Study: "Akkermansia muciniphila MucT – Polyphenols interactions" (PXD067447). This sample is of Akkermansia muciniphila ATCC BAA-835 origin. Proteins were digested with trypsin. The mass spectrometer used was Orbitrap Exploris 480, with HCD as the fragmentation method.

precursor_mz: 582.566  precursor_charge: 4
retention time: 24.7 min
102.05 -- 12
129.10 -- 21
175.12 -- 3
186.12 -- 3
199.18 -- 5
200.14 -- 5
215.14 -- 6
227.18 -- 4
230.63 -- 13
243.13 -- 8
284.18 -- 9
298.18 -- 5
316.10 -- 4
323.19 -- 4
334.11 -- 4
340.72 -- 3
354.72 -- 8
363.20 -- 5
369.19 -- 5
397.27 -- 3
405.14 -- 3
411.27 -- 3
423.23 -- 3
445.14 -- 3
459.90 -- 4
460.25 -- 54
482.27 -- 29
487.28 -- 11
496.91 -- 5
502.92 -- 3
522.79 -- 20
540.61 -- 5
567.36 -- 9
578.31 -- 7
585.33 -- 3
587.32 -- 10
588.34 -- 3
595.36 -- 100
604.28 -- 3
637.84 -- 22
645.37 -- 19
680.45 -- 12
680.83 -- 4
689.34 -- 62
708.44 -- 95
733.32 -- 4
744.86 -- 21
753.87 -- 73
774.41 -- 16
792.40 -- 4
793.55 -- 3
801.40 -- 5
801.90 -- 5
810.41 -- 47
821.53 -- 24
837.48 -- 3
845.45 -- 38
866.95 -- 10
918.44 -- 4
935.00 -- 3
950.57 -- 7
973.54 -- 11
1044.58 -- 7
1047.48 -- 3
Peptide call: PRDIIILECTEAKAEGKPTSR (0.99)
Calculated mass: 2326.2315 Da; Matched intensity: 89%
Fragment assignments: 102.05 Imm-E, 175.12 y1, 186.12 GK internal, 199.18 II-CO internal, 200.14 AK internal, 215.14 LE-CO internal, 227.18 II internal, 230.63 y4^2, 243.13 LE internal, 298.18 b5^2, 316.10 ECT-H2O internal, 323.19 y6^2, 334.11 ECT internal, 354.72 b6^2, 363.20 y3, 369.19 b3, 405.14 CTEA internal, 411.27 b7^2, 423.23 y8^2, 459.90 y13^3, 460.25 y4, 482.27 b4, 487.28 y9^2, 502.92 y14^3, 522.79 y10^2, 540.61 y15^3, 567.36 a5, 587.32 y11^2, 595.36 b5, 637.84 y12^2, 645.37 y6, 680.83 y13-NH3^2, 689.34 y13^2, 708.44 b6, 744.86 y14-H2O^2, 753.87 y14^2, 774.41 y7, 801.40 y15-H2O^2, 801.90 y15-NH3^2, 810.41 y15^2, 821.53 b7, 845.45 y8, 866.95 y16^2, 950.57 b8, 973.54 y9, 1044.58 y10